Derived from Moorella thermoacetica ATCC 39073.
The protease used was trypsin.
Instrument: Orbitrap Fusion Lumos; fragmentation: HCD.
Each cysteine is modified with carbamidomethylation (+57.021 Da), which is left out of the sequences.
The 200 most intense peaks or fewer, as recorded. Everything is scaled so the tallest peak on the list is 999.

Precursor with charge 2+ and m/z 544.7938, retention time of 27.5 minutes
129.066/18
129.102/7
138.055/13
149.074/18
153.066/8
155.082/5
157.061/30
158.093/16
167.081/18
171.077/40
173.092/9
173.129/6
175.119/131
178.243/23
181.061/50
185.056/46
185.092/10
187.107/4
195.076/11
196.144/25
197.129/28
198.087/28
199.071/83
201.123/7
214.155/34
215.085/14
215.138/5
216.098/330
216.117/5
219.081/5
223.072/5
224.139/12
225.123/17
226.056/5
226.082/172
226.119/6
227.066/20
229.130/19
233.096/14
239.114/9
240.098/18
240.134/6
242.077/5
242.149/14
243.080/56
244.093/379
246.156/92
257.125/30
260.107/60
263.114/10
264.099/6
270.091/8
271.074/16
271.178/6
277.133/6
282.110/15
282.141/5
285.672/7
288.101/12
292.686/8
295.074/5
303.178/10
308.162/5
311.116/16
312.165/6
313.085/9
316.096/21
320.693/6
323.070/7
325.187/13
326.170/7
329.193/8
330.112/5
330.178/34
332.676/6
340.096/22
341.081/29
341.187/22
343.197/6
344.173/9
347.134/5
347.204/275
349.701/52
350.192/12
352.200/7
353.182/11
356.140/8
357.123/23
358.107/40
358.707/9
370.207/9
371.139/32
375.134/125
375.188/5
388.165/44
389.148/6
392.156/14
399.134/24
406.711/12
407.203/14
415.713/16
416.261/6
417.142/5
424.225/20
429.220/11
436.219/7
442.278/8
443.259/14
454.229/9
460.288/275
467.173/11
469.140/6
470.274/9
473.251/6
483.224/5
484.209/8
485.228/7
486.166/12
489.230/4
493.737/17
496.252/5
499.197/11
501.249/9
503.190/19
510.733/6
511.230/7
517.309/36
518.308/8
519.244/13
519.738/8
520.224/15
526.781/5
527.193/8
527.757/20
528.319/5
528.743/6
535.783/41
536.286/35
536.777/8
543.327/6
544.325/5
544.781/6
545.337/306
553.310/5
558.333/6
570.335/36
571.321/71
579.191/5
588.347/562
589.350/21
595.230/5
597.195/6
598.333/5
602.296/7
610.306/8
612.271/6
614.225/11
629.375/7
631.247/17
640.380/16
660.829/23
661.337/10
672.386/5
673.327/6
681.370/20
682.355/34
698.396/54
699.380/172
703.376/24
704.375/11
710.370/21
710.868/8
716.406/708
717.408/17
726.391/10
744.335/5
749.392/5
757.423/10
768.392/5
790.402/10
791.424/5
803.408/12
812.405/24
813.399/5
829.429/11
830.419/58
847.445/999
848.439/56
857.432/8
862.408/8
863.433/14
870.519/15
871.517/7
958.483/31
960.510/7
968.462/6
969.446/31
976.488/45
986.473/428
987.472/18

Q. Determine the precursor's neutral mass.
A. Take the m/z, subtract 1.00728, multiply what remains by 2, and you get 1087.573 Da.

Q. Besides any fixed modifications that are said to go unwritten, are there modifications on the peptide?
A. Modifications to report: none.

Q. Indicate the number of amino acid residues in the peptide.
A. 11 residues in total.

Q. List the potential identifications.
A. QLGSDAGLTAR - 90%

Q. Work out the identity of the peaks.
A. y1-NH3 at 158.09 | y1 at 175.12 | a2 at 214.16 | b2-H2O at 224.14 | b2-NH3 at 225.12 | y2-NH3 at 229.13 | b2 at 242.15 | int(DAG) at 244.09 | y2 at 246.16 | a3 at 271.18 | y6-H2O++ at 285.67 | y3-H2O at 329.19 | y3-NH3 at 330.18 | int(AGLT) at 343.20 | y3 at 347.20 | y4-H2O at 442.28 | y4-NH3 at 443.26 | y4 at 460.29 | b5-H2O at 483.22 | b5-NH3 at 484.21 | y5 at 517.31 | y5 13C at 518.31 | p-H2O++ at 535.78 | p-H2O++ 13C at 536.29 | y6-H2O at 570.34 | y6-NH3 at 571.32 | y6 at 588.35 | y6 13C at 589.35 | y7 at 703.38 | y7 13C at 704.38 | y8 at 790.40 | y10 at 960.51

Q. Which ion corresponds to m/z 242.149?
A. m/z 242.149 corresponds to b2, i.e. the first 2 residues (QL), charge 1+.

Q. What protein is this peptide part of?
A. Protease HtpX homolog (htpX, Q2RKK7), residues 4 to 14; it is shared, with other genes numbering 1.